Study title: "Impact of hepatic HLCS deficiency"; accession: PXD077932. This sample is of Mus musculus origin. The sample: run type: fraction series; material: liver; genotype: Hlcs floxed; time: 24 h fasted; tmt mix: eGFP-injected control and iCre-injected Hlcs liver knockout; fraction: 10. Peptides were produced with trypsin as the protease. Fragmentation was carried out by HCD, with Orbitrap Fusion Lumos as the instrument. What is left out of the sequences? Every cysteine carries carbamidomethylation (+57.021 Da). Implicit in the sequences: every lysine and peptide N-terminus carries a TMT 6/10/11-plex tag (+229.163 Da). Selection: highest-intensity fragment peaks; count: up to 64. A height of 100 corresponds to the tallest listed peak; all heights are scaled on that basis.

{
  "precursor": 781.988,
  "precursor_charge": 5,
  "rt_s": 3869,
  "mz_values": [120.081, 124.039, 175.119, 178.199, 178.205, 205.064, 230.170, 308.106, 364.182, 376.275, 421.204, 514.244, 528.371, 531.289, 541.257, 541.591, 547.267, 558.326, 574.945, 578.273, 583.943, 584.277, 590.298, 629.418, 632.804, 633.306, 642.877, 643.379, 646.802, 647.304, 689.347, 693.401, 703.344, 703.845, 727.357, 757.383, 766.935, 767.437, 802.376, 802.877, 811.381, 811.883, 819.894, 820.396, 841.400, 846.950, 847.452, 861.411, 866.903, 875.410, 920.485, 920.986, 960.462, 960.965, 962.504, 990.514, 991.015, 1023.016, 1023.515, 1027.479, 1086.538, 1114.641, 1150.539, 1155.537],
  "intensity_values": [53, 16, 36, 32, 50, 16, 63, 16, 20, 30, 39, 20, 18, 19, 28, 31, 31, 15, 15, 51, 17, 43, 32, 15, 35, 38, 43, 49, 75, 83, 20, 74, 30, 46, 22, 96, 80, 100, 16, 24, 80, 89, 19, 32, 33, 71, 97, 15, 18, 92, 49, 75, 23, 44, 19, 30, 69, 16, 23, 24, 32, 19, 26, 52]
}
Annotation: 175.119: y1, 531.289: y4, 757.383: y6, 1114.641: y7, 642.877: y9^2, 693.401: y10^2, 766.935: y11^2, 846.950: y12^2, 920.485: y13^2, 590.298: b4, 727.357: b5, 364.182: b5^2, 841.400: b6, 421.204: b6^2, 1027.479: b7, 514.244: b7^2, 1155.537: b8, 578.273: b8^2, 646.802: b9^2, 703.344: b10^2, 811.381: b12^2, 541.257: b12^3, 875.410: b13^2, 583.943: b13^3, 960.462: b15^2, 802.376: b12-H2O^2, 866.903: b13-NH3^2, 205.064: internal GM[Oxidation], 308.106: internal FC, 528.371: internal GLK, 629.418: internal TGLK, 120.081: imm(F), 230.170: tag ion, 541.591: b12^3 13C, 643.379: y9^2 13C, 647.304: b9^2 13C, 703.845: b10^2 13C, 767.437: y11^2 13C, 802.877: b12-H2O^2 13C, 811.883: b12^2 13C, 847.452: y12^2 13C, 920.986: y13^2 13C, 960.965: b15^2 13C
Possible sequences:
1) EGSSHNWQHITDQIGM[Oxidation]FCFTGLKPEQVER (0.99)
Mods: oxidation on M16
Molecular formula: C165[13C]8H263N45[15N]2O52S2
Calculated monoisotopic mass: 3904.9031 Da
Share of listed intensity explained: 77%
Bonds covered: 19 of 28
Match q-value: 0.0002
From protein: Aspartate aminotransferase, mitochondrial (Got2, P05202)
Organism: Mus musculus
Measured neutral mass: 3904.904 Da